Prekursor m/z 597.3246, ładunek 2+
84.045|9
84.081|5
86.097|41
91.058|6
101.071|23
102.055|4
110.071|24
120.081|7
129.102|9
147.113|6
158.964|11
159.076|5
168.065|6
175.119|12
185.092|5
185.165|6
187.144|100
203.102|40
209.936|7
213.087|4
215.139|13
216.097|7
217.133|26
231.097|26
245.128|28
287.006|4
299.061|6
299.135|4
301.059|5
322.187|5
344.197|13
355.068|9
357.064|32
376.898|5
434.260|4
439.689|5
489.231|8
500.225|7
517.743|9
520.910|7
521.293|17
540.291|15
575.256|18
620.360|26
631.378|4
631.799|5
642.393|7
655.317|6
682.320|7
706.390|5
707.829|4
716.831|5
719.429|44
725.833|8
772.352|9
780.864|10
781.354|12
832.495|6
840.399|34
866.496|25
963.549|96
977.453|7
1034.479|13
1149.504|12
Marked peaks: {"147.113": "y1 +K", "434.260": "y4 +SSL", "521.293": "y5 +S", "620.360": "y6 +V", "719.429": "y7 +V", "866.496": "y8 +F", "963.549": "y9 +P", "231.097": "b2 +TE", "129.102": "y1-H2O", "213.087": "b2-H2O", "203.102": "a2", "344.197": "internal PFV", "84.045": "immonium E-H2O", "84.081": "immonium K-NH3", "86.097": "immonium L/I", "102.055": "immonium E", "120.081": "immonium F"}
Peptide: TEPFVVSSSLK
Est. probability: 0.99
PTMs: none
Matched intensity: 40%
Bonds covered: 7 of 10
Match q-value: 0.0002
Species: Nitrososphaera viennensis
Measured neutral mass: 1192.635 Da
Order not shown by the fragments: T1-E2, S8-L10

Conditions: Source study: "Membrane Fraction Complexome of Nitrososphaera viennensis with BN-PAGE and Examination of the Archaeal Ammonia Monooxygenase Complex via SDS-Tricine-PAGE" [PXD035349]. Material from Nitrososphaera viennensis EN76 was analysed. Sample details: strain: EN76; material: membrane fraction; medium: freshwater medium with ammonium chloride and pyruvate; setting: continuous bioreactor culture; extract: n-dodecyl-beta-D-maltoside solubilised membrane proteins, gel bands. Enzyme used for proteolysis: trypsin. Spectra were acquired on Q Exactive HF. The software merged each recognised isotope cluster into one peak at charge 1.